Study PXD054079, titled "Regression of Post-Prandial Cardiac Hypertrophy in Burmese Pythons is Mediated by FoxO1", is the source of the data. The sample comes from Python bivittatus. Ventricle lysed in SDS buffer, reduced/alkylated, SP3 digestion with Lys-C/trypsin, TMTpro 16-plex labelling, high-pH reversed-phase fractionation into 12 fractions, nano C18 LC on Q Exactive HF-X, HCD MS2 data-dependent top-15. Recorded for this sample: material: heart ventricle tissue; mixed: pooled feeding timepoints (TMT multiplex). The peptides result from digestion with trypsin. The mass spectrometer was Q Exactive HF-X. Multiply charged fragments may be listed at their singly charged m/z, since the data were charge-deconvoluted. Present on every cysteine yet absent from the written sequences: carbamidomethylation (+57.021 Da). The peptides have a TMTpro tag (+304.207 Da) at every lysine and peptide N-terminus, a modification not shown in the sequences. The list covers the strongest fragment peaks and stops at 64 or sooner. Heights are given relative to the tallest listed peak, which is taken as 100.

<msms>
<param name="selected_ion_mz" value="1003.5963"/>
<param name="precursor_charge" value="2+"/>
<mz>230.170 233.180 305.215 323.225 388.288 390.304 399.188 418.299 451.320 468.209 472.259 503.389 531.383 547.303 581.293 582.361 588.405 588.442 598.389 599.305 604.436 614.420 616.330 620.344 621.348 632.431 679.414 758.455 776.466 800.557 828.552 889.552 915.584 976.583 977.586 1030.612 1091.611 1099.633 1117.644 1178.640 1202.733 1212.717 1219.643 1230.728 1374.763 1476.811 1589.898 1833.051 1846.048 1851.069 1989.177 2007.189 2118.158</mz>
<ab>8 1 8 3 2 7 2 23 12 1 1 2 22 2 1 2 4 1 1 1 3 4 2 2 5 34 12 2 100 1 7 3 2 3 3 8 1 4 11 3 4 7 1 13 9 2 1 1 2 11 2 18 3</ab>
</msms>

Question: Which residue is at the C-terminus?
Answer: Lysine, K.

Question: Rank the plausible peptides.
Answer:
1. LLTPVSDSLPPMK, probability 99%

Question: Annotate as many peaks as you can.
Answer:
776.47	y4
632.43	b3
418.30	b1
531.38	b2
1230.73	b9
679.41	y3
451.32	y1
1117.64	b8
1374.76	y10
305.22	whole tag
1030.61	b7
390.30	a1
1212.72	b9-H2O
828.55	b5
1202.73	a9
1099.63	b8-H2O
614.42	b3-H2O
1178.64	y8
889.55	y5
604.44	a3
976.58	y6
582.36	y2
915.58	b6
503.39	a2
399.19	internal PVSD
758.46	y4-H2O
1091.61	y7
800.56	a5
599.31	internal PVSDSL

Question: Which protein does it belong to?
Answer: Nascent polypeptide-associated complex subunit alpha isoform X1 (NACA, A0A9F2KTL9), residues 420 to 432.